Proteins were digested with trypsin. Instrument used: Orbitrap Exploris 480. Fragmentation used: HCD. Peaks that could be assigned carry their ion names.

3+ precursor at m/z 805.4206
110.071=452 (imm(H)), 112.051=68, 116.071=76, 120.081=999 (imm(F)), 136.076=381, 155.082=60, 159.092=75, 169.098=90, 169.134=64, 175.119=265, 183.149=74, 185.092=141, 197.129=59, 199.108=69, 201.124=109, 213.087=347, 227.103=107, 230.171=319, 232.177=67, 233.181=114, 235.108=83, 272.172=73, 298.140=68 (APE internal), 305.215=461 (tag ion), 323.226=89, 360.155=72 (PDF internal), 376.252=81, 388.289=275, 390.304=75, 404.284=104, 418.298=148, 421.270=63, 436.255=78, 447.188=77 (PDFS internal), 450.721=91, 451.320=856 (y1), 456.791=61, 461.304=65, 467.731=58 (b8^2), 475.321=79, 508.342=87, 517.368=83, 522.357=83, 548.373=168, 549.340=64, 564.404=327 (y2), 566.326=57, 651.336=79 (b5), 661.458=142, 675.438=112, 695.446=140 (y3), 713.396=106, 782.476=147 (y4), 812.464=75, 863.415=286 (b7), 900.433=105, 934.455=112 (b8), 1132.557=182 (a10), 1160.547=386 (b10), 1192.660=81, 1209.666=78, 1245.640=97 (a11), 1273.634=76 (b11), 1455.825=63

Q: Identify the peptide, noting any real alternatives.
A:
* (ac)-AFPHRPDAPELPDFSMLK(tmtpro) - very strong, 99%

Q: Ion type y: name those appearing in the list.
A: y1, y2, y3 and y4.

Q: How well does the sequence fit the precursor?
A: The theoretical m/z is 805.4214, which gives an error of -1.0 ppm.

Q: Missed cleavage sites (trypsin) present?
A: Zero missed sites.